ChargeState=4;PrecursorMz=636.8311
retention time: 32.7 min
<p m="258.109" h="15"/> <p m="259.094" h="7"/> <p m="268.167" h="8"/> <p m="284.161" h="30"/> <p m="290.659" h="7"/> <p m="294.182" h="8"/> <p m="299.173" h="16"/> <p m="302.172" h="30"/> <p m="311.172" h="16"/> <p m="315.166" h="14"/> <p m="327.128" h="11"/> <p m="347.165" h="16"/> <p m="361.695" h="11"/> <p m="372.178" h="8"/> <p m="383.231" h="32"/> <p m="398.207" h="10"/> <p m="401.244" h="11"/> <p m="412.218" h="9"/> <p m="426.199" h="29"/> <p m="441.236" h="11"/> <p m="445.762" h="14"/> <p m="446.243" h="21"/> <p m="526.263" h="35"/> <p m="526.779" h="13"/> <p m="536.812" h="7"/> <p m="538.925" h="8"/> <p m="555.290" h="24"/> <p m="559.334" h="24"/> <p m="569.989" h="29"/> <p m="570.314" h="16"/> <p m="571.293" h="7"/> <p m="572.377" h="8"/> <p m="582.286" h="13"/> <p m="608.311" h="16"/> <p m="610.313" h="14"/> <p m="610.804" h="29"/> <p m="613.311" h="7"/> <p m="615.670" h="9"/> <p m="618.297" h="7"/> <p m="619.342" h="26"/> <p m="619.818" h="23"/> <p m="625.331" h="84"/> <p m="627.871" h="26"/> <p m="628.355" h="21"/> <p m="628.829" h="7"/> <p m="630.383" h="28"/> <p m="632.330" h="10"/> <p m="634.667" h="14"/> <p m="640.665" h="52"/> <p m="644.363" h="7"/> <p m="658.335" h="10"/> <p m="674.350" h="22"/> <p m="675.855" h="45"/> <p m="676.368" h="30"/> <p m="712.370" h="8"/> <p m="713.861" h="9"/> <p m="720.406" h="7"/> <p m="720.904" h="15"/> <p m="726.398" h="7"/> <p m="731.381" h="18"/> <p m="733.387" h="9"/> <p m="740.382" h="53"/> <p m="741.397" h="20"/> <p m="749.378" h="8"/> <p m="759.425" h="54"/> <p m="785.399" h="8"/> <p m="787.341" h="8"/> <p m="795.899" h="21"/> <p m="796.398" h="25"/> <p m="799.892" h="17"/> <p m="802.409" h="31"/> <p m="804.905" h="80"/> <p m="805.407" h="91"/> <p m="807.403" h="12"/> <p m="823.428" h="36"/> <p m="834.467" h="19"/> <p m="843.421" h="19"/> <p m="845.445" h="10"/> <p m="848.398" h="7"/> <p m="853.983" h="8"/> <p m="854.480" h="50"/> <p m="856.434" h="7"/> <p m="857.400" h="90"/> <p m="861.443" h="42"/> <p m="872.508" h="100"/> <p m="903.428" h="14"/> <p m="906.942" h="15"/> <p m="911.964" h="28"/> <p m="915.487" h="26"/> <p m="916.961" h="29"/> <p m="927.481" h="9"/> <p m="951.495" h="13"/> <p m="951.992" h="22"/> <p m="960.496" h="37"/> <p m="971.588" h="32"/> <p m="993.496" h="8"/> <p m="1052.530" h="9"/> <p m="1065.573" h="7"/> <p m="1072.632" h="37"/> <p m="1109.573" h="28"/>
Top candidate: AKDPNVPTIEELQGHLQDIVDGR
Assignment confidence: confident
Modified residues: none
Chemical formula: C109H178N32O38
Theoretical neutral mass: 2543.2980 Da
Precursor error: -1.1 ppm
Matched intensity: 50%
Bonds covered: 17 of 22
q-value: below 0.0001
Protein: Uncharacterized protein (MXAN_4553, Q1D3Q2)
Location: 88-110
Measured neutral mass: 2543.295 Da
Ions assigned: y3 = 347.165, y4 = 446.243, y6 = 674.350, y7 = 802.409, y8 = 915.487, y9 = 1052.530, y9 2+ = 526.779, y10 = 1109.573, y10 2+ = 555.290, y12 2+ = 675.855, y13 2+ = 740.382, y14 2+ = 804.905, y15 2+ = 861.443, y16 2+ = 911.964, y16 3+ = 608.311, y17 2+ = 960.496, y17 3+ = 640.665, b3 = 315.166, b4 = 412.218, b5 = 526.263, b6 = 625.331, b7 2+ = 361.695, b8 = 823.428, b10 = 1065.573, b18 2+ = 993.496, b20 3+ = 733.387, y11-H2O 2+ = 610.313, y11-NH3 2+ = 610.804, y13-H2O 2+ = 731.381, y14-H2O 2+ = 795.899, y14-NH3 2+ = 796.398, y17-H2O 2+ = 951.495, y17-NH3 2+ = 951.992, b8-H2O = 805.407, b17-NH3 2+ = 927.481, parent-H2O 4+ = 632.330, EE internal = 259.094, LQG internal = 299.173, PNV internal = 311.172, DPN internal = 327.128, IEE internal = 372.178, DPNV internal = 426.199, PTIE internal = 441.236

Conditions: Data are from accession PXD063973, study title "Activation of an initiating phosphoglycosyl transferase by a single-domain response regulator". Species: Myxococcus xanthus DK 1622. Conditions of this sample: strain: DK1622 background; material: cells. Digestion: trypsin. Instrument: Orbitrap Exploris 480; fragmentation: HCD.